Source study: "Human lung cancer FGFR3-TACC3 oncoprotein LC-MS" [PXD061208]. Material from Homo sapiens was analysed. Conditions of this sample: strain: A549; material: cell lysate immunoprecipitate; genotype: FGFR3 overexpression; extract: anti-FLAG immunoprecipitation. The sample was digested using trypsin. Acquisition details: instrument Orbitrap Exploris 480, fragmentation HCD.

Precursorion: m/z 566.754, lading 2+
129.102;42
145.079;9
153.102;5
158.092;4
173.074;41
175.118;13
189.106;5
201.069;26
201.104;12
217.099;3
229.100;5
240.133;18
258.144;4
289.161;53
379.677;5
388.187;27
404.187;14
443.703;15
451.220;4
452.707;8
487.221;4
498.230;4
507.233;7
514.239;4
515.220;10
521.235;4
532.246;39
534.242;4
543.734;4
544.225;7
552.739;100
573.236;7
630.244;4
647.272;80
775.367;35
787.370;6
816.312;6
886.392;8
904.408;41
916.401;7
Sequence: not identified